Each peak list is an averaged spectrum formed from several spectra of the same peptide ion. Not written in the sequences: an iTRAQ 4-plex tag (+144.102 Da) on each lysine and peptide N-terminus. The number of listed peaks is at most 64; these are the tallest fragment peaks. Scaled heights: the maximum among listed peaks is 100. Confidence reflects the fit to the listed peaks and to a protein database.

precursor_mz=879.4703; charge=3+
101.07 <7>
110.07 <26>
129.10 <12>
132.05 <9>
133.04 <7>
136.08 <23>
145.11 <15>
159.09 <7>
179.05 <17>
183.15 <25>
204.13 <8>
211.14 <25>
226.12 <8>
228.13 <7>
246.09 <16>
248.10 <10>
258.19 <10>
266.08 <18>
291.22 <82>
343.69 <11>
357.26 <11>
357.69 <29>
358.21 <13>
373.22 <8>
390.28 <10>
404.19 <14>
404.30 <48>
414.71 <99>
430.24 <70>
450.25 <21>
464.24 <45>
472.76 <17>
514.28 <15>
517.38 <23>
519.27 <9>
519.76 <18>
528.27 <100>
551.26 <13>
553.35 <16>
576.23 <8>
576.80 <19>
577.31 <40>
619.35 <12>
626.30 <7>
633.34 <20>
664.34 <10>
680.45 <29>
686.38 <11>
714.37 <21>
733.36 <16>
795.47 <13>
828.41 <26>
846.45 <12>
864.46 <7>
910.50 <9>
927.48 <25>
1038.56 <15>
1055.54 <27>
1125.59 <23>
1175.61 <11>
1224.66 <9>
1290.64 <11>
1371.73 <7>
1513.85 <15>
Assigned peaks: y1 +K = 291.22, y2 +I = 404.30, y3 +L = 517.38, y4 +Y = 680.45, y5 +D = 795.47, y6 +D = 910.50, y8 +GA = 1038.56, y9 +S = 1125.59, y10 +V = 1224.66, y11 +F = 1371.73, y11²⁺ = 686.38, b3 +GID = 430.24, b4 +F = 577.31, b5 +H = 714.37, b5²⁺ = 357.69, b6 +N = 828.41, b6²⁺ = 414.71, b7 +V = 927.48, b7²⁺ = 464.24, b8 +Q = 1055.54, b8²⁺ = 528.27, b9²⁺ +P = 576.80, b10²⁺ +L = 633.34, b8-H2O²⁺ = 519.27, int(PL-CO) = 183.15, int(PL) = 211.14, int(QP) = 226.12, int(VQ) = 228.13, int(PLF) = 358.21, Q immonium = 101.07, H immonium = 110.07, Y immonium = 136.08, whole tag = 145.11
Proposed sequence: GIDFHNVQPLFVSGADDYLIK (near certain)
Bond coverage: 17 of 20
Order taken from the database: G1-D3, G14-A15

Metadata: Material from Plasmodium falciparum was analysed. Frag. method: HCD.